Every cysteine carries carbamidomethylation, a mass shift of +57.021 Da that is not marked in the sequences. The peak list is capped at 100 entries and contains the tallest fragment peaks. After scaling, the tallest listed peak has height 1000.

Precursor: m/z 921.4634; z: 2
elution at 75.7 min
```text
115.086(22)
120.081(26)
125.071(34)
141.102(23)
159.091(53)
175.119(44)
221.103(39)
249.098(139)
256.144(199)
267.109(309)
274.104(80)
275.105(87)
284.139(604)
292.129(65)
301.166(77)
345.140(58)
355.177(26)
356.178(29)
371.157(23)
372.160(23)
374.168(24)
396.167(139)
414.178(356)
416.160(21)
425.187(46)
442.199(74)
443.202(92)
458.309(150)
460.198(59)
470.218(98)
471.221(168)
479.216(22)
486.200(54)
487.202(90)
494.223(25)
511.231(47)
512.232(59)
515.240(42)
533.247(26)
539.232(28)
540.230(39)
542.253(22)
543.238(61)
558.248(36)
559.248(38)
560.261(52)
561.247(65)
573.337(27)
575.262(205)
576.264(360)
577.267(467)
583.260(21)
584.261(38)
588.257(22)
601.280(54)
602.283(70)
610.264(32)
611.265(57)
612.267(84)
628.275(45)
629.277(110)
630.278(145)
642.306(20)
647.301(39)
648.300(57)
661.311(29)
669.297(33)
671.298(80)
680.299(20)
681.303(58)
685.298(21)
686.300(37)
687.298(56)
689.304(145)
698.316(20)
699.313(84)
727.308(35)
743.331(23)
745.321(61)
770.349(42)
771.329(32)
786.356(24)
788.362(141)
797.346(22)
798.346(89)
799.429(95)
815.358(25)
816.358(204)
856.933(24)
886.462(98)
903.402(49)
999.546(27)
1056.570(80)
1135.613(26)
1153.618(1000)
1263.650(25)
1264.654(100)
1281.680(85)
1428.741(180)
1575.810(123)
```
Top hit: EHFFQPGLSPEDAVLR 99%
PTMs: none; Elemental formula: C84H124N22O25; Calculated monoisotopic mass: 1840.9108 Da; Explained intensity: 41%; Backbone bonds with an ion: 12 of 15; Precursor neutral mass: 1840.912 Da
Marked peaks:
  1153.618 y11+
  414.178 b3+
  267.109 b2+
  1428.741 y13+
  458.309 y4+
  689.304 b5+
  396.167 b3-H2O+
  249.098 b2-H2O+
  1575.810 y14+
  1264.654 y12-NH3+
  886.462 y8+
  470.218 b8-NH3++
  799.429 y7+
  1281.680 y12+
  1056.570 y10+
  671.298 b5-H2O+
  561.247 b4+
  543.238 b4-H2O+
  512.232 internal-PEDAV
  560.261 internal-HFFQ
  175.119 y1+
  661.311 a5+
  573.337 y5+
  999.546 y9+
  1135.613 y11-H2O+
  533.247 a4+
  120.081 F immonium
  786.356 b6+
  856.933 y15++

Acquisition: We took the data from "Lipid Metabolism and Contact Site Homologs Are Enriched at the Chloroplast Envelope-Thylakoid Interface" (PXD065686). Organism: Lathyrus oleraceus. Conditions of this sample: material: chloroplast membrane fraction; extract: sucrose gradient membrane fraction, in-gel tryptic digest. Proteins were digested with trypsin. Note that the instrument was Orbitrap Eclipse.